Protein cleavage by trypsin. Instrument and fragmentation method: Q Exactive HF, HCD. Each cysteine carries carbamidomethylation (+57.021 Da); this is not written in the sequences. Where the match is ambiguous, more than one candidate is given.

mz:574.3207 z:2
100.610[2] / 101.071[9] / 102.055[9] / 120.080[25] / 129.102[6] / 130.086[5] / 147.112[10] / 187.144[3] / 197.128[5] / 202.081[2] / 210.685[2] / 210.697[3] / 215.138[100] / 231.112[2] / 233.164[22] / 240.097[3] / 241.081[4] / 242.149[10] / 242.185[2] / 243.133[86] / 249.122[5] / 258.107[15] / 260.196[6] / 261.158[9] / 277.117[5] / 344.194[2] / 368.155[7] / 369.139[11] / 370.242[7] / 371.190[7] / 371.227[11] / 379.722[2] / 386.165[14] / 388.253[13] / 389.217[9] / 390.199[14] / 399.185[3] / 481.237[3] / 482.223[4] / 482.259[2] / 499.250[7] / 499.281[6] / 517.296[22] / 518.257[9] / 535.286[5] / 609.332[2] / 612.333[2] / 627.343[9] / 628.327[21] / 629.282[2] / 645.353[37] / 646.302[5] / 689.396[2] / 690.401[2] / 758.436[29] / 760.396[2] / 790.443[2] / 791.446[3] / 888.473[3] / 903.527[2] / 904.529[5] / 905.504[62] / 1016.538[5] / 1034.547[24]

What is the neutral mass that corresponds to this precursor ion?
Take the m/z, subtract 1.00728, multiply what remains by 2, and you get 1146.627 Da.

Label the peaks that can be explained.
Q immonium 101.07 | E immonium 102.06 | F immonium 120.08 | y1-H2O 129.10 | y1-NH3 130.09 | y1 147.11 | a2 215.14 | FI-CO internal 233.16 | QE-H2O internal 240.10 | IQ internal 242.15 | y2-H2O 242.19 | b2 243.13 | EF-CO internal 249.12 | QE internal 258.11 | y2 260.20 | FI internal 261.16 | EF internal 277.12 | QEQ-H2O internal 368.16 | y3-H2O 370.24 | IQE internal 371.19 | y3-NH3 371.23 | y6^2+ 379.72 | QEQ internal 386.17 | y3 388.25 | FIQ internal 389.22 | b3 390.20 | IQEQ internal 499.25 | y4-H2O 499.28 | y4 517.30 | EFIQ internal 518.26 | y5-H2O 627.34 | y5-NH3 628.33 | y5 645.35 | y6 758.44 | y7-NH3 888.47 | y7 905.50 | y8-H2O 1016.54 | y8 1034.55

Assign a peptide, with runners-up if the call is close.
IEFIQEQLK - very high, 99%